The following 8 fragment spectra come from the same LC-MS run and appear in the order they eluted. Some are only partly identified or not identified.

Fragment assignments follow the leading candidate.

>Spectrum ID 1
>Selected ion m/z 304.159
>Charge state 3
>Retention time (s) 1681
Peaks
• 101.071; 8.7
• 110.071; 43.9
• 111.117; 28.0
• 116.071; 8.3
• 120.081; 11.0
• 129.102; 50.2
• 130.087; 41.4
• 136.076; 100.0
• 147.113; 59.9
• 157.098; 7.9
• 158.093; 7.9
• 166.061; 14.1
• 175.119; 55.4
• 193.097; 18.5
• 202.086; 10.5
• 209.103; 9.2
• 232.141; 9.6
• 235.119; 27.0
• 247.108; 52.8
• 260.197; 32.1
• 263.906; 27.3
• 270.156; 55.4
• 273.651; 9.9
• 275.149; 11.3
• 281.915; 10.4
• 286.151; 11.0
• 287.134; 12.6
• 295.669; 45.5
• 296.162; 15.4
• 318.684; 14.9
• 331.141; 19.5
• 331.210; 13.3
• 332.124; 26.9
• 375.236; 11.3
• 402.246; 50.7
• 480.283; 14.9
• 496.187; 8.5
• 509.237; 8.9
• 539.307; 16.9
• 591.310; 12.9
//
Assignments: no ion series assigned
Assignment: no reliable match

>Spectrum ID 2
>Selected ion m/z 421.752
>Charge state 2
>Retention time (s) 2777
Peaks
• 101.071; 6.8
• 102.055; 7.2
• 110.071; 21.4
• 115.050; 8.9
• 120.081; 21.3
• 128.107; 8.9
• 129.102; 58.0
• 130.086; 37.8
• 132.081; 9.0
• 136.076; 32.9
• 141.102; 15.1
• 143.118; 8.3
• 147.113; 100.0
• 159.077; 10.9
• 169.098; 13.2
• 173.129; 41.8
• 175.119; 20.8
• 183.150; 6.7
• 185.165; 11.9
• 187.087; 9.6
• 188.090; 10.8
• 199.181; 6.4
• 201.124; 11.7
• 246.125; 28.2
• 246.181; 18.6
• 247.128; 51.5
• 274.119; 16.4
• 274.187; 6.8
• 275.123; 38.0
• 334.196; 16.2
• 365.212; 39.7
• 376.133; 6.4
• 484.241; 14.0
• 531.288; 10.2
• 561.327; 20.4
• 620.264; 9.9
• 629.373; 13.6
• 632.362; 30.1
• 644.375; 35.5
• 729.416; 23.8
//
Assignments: Imm-E 102.055 | y1-H2O 129.102 | y1-NH3 130.086 | y1 147.113 | a2 183.150 | y2 246.181 | y7²⁺ 365.212 | int PASVE 484.241 | y5 561.327 | y6 632.362 | y7 729.416
Assignment: IPASVEVK
Certainty: fairly high, 95%
Not ruled out: n/a
Formula: C38H67N9O12; Explained intensity: 42%

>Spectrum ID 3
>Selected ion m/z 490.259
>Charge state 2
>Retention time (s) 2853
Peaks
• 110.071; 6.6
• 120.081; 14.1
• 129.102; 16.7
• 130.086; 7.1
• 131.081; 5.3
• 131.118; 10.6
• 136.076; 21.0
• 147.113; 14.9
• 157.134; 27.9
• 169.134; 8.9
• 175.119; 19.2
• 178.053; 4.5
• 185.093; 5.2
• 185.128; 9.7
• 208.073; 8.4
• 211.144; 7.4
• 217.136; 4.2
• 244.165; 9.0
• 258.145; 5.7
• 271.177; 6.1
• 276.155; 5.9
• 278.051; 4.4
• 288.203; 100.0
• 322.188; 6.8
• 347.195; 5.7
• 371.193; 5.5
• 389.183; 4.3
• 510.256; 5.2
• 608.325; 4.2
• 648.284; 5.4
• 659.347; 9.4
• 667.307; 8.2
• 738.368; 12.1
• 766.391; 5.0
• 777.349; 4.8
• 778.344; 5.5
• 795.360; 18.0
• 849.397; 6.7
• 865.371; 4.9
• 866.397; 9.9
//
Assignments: y1-H2O 129.102 | y1-NH3 130.086 | Imm-Y 136.076 | y1 147.113 | y2-H2O 258.145 | y2 276.155 | y3 347.195 | y4 510.256 | y6 738.368 | y7-NH3 849.397
Assignment: LQDLYAEK
Certainty: fairly high, 95%
Not ruled out: n/a
Formula: C44H70N10O15; Explained intensity: 23%

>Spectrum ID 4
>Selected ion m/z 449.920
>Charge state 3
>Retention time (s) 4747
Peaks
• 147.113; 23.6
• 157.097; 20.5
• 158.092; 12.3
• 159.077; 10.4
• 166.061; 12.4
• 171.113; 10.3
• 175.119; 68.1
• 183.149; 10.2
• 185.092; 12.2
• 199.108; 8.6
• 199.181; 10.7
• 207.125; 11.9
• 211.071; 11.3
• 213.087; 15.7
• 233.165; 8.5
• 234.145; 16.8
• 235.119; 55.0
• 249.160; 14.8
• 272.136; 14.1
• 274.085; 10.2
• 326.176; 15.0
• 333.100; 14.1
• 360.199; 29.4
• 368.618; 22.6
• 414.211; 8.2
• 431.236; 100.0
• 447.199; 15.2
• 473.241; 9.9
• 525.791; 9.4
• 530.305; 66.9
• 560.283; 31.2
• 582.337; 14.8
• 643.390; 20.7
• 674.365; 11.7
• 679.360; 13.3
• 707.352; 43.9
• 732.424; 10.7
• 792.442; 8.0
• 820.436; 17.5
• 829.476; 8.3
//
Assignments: y1 147.113 | a2 157.097 | b2 185.092 | y2 234.145 | y9²⁺ 525.791 | y10²⁺ 582.337
Assignment: SPLFRMIAPTSK
Certainty: low, 55%
Not ruled out: n/a

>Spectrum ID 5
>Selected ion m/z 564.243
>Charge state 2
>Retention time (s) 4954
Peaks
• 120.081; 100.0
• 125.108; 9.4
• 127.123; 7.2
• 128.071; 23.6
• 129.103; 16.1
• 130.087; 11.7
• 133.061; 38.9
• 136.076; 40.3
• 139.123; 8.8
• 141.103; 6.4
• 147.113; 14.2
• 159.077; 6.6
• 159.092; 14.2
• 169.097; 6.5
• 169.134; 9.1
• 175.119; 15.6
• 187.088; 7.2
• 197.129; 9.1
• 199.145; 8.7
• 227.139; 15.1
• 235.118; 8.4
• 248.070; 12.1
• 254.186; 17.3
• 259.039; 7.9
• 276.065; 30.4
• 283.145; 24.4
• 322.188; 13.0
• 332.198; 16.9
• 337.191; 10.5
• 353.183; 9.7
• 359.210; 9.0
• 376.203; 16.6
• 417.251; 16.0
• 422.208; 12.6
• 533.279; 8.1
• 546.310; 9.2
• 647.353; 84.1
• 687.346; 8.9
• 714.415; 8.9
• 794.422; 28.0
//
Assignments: no ion series assigned
Assignment: unknown

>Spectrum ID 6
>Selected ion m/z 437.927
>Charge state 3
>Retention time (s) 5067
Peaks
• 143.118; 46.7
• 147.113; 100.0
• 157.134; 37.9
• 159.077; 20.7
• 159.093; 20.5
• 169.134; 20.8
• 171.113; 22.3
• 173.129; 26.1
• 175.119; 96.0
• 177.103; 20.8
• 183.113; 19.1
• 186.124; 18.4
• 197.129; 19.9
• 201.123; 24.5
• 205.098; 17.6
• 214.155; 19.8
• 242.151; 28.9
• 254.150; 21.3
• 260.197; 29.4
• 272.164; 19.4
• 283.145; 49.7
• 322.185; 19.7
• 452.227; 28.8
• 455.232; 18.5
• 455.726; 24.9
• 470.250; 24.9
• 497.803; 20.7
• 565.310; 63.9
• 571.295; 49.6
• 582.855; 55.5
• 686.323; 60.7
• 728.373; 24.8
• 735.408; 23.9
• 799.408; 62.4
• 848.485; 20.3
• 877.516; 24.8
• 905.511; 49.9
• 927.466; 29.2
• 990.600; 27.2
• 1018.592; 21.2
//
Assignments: no ion series assigned
Assignment: no confident match

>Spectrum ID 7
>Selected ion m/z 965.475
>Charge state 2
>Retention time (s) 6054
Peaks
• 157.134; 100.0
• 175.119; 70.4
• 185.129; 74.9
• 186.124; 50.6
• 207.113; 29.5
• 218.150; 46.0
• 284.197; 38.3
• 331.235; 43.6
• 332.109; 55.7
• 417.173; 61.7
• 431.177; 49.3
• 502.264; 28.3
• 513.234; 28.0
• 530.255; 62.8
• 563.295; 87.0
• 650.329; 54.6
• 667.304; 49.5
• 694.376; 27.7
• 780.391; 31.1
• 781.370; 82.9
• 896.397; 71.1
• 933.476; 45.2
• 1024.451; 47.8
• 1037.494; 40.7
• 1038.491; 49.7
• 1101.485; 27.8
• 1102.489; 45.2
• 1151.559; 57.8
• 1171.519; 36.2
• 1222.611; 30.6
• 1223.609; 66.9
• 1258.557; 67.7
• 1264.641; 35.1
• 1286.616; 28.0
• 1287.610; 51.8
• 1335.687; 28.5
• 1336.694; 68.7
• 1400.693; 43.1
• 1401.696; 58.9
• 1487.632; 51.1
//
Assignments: y2 218.150 | y3 331.235 | b3 332.109 | b4 431.177 | b6 667.304 | b7 780.391
Assignment: DTDVVHLNGDSFDAILAK
Certainty: fairly high, 85%
Not ruled out: n/a
Formula: C84H132N22O30; Explained intensity: 14%

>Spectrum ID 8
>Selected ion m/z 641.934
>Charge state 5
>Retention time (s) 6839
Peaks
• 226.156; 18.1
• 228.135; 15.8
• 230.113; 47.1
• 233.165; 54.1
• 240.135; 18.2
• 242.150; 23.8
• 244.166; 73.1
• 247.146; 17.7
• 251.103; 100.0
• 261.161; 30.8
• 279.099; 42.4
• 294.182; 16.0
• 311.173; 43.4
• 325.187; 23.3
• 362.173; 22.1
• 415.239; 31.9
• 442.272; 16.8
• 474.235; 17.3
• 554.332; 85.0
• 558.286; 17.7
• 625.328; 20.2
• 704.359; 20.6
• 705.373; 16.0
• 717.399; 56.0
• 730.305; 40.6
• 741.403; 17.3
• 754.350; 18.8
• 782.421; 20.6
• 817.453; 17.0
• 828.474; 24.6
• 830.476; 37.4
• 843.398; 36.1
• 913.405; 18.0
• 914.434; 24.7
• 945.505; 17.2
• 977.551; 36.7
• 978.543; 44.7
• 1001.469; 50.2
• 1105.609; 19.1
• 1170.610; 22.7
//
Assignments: a2 251.103 | b2 279.099 | y12²⁺ 741.403 | b6 754.350
Assignment: DYFTNLASLLTQEDIALTHFNLKHLC(cam)K
Certainty: very low, 35%
Not ruled out: n/a

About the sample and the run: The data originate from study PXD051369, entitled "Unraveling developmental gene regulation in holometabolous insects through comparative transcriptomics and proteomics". In terms of species, the sample is from Bombyx mori. Protease: trypsin. Mass spectrometer: Orbitrap Exploris 480. Fragmentation method: HCD.